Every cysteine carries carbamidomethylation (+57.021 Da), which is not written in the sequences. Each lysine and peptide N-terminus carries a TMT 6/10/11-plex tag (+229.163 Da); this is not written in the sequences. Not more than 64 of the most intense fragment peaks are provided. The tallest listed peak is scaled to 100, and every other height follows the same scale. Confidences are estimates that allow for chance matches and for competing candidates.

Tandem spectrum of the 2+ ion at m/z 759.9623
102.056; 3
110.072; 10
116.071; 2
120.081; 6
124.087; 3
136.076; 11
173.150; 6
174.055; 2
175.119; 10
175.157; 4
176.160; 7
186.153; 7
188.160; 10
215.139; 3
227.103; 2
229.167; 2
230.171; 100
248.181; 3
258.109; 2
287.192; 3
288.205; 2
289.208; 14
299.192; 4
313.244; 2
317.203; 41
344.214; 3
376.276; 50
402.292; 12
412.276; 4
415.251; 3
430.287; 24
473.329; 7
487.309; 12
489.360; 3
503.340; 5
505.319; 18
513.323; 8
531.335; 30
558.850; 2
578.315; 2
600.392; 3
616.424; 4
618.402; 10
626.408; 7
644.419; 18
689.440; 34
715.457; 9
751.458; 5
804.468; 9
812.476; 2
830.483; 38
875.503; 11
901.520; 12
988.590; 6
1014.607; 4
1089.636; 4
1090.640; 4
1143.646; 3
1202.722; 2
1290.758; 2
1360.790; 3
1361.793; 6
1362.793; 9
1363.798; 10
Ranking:
1. SLTLADALEK, probability 99%
Modified residues: only the fixed ones
Chemical formula: C62[13C]8H121N13[15N]2O21
Calculated monoisotopic mass: 1517.9071 Da
Precursor mass error: +2.0 ppm
Matched intensity: 77%
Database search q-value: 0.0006
From protein: Interferon-related developmental regulator 2 (Ifrd2, Q9D8U0)
Position in protein: 116-125
Organism: Mus musculus
Precursor neutral mass: 1517.910 Da
Residues the ladder does not order: none
Assignments: 230.171 -> whole tag; 376.276 -> y1; 317.203 -> b1; 830.483 -> b6; 689.440 -> y4; 531.335 -> b3; 430.287 -> b2; 505.319 -> y2; 644.419 -> b4; 289.208 -> a1; 901.520 -> b7; 402.292 -> a2; 487.309 -> y2-H2O; 875.503 -> y6; 618.402 -> y3; 715.457 -> b5; 804.468 -> y5; 513.323 -> b3-H2O; 626.408 -> b4-H2O; 988.590 -> y7; 503.340 -> a3; 1014.607 -> b8; 616.424 -> a4; 1090.640 -> y8 13C; 412.276 -> b2-H2O; 1089.636 -> y8; 1143.646 -> b9; 215.139 -> internal LT; 102.056 -> imm(E); 600.392 -> y3-H2O; 1202.722 -> y9; 812.476 -> b6-H2O; 258.109 -> internal ADA

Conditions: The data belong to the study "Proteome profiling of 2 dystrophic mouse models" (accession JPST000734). Derived from Mus musculus. Protease: trypsin. The instrument was Q Exactive, and the fragmentation method was HCD.